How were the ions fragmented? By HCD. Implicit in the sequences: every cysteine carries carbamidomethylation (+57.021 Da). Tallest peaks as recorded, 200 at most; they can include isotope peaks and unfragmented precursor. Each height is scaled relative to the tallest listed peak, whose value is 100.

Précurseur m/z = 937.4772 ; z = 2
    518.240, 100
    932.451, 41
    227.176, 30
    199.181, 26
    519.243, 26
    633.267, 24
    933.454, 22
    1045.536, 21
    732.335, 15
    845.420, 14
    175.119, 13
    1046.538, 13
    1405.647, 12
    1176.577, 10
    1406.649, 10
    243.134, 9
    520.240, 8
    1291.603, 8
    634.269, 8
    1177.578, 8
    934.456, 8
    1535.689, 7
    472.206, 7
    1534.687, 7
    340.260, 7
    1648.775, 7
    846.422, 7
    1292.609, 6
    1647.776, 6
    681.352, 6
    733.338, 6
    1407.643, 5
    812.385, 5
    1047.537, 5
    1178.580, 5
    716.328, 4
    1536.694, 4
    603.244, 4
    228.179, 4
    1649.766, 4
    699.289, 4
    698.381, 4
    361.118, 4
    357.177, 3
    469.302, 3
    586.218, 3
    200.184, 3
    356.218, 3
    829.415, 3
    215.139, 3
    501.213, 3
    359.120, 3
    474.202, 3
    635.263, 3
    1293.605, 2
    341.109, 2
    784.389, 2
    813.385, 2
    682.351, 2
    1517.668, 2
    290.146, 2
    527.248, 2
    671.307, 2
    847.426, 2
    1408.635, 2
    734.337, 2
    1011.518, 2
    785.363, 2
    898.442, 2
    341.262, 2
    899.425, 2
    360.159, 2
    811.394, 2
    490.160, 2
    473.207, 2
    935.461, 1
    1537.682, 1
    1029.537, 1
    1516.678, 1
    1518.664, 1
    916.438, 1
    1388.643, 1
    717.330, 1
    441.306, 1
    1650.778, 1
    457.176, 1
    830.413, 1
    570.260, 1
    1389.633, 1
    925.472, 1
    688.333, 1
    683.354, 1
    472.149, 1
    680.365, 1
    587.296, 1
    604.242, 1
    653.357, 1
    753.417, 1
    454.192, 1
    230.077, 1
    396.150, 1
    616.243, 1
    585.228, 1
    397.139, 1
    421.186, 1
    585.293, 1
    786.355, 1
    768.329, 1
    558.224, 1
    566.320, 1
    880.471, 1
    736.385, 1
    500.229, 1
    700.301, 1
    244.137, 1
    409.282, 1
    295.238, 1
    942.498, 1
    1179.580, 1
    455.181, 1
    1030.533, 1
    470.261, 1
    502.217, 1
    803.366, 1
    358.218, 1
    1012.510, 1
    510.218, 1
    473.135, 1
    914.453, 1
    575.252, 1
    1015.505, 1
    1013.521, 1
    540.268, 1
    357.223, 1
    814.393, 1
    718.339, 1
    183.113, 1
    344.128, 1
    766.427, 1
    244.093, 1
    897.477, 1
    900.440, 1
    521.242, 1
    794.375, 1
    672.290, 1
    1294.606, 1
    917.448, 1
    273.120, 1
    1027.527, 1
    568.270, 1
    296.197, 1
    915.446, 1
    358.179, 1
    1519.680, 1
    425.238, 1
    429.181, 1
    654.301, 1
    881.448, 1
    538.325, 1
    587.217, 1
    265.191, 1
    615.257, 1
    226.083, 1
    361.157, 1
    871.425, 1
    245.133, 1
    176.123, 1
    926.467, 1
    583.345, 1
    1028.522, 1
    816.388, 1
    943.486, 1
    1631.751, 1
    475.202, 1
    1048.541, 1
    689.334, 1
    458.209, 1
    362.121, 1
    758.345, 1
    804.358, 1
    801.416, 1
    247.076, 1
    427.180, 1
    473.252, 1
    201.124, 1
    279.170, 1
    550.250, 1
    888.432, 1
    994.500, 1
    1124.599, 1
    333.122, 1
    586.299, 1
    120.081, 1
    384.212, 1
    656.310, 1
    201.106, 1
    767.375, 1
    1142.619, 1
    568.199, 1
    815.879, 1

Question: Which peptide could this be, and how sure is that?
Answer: LILENDMLSLVDPMDR (0.99)

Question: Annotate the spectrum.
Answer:
y1	175.119
y1 M+1	176.123
LS-H2O internal	183.113
a2	199.181
a2 M+1	200.184
LS internal	201.124
LE-CO internal	215.139
EN-H2O internal	226.083
b2	227.176
b2 M+1	228.179
ND internal	230.077
LE internal	243.134
EN internal	244.093
LE internal M+1	244.137
ML internal	245.133
DM internal	247.076
y2-NH3	273.120
y2	290.146
b3	340.260
END-H2O internal	341.109
b3 M+1	341.262
DPM internal	344.128
ILE internal	356.218
LEN internal	357.177
ILE internal M+1	357.223
LEN internal M+1	358.179
END internal	359.120
DML internal	360.159
NDM internal	361.118
NDM internal M+1	362.121
y3	421.186
LVDP internal	425.238
a4	441.306
b4	469.302
ILEN internal	470.261
LEND internal	472.206
LEND internal M+1	473.207
NDML internal	474.202
NDML internal M+1	475.202
ENDM internal	490.160
y4-H2O	500.229
y4-NH3	501.213
y4-NH3 M+1	502.217
y4	518.240
y4 M+1	519.243
b5-NH3	566.320
b5	583.345
y5-H2O	615.257
y5-NH3	616.243
y5	633.267
y5 M+1	634.269
b6-H2O	680.365
b6-NH3	681.352
b6-NH3 M+1	682.351
b6-NH3 M+2	683.354
y6	732.335
y6 M+1	733.338
y6 M+2	734.337
a7	801.416
b7-NH3	812.385
b7-NH3 M+1	813.385
b7-NH3 M+2	814.393
y14-NH3++	815.879
b7	829.415
b7 M+1	830.413
y7	845.420
y7 M+1	846.422
y7 M+2	847.426
b8-NH3	925.472
y8	932.451
y8 M+1	933.454
y8 M+2	934.456
y8 M+3	935.461
b8	942.498
b9-H2O	1011.518
y9-H2O	1027.527
y9-H2O M+1	1028.522
b9	1029.537
b9 M+1	1030.533
y9	1045.536
y9 M+1	1046.538
y9 M+2	1047.537
y9 M+3	1048.541
b10-H2O	1124.599
b10	1142.619
y10	1176.577
y10 M+1	1177.578
y10 M+2	1178.580
y10 M+3	1179.580
y11	1291.603
y11 M+1	1292.609
y11 M+2	1293.605
y11 M+3	1294.606
y12	1405.647
y12 M+1	1406.649
y12 M+2	1407.643
y12 M+3	1408.635
y13-H2O	1516.678
y13-NH3	1517.668
y13-NH3 M+1	1518.664
y13-NH3 M+2	1519.680
y13	1534.687
y13 M+1	1535.689
y13 M+2	1536.694
y14	1647.776
y14 M+1	1648.775
y14 M+2	1649.766
y14 M+3	1650.778

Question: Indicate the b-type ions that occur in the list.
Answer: b2, b3, b4, b5, b7, b8, b9 and b10.

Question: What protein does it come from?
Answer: Amyloid beta precursor protein binding family B member 2 (APBB2, Q92870), residues 472 to 487.

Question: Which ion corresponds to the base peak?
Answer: For m/z 518.240, the assignment is y4: the last 4 residues (PMDR), charge 1+.

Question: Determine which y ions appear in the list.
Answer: y1, y2, y3, y4, y5, y6, y7, y8, y9, y10, y11, y12, y13 and y14.